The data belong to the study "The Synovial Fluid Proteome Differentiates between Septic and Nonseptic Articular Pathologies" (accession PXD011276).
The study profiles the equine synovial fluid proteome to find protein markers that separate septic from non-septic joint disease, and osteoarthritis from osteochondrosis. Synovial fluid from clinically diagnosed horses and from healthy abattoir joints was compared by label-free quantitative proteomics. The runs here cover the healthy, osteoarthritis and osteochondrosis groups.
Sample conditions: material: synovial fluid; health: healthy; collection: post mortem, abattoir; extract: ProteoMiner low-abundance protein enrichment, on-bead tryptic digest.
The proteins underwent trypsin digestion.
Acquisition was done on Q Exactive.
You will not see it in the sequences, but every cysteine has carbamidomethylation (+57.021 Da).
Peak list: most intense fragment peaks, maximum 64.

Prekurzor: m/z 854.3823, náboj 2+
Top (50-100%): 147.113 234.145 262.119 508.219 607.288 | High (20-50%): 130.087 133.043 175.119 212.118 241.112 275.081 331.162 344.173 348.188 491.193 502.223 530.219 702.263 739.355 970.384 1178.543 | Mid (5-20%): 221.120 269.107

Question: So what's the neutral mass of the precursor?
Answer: 1706.750 Da, which is the difference m/z − 1.00728 multiplied by 2.

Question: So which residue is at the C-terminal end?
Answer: Residue: lysine (K).

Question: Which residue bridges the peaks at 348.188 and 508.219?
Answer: The step is 160.031; cysteine (C) with carbamidomethylation has residue mass 160.031 and matches it.

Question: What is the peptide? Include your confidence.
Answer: FNMHGDANTIVCNSK
Certainty: confident, 99%

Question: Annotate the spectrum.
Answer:
y1	147.113
y2	234.145
y3	348.188
y4	508.219
y5	607.288
y11	1178.543
b2	262.119
b4	530.219
b6	702.263
y1-NH3	130.087
y3-NH3	331.162
y4-NH3	491.193
b9-H2O	970.384
a4	502.223
internal-MH-CO	241.112
internal-MH	269.107
internal-CN	275.081
imm. C(cam)	133.043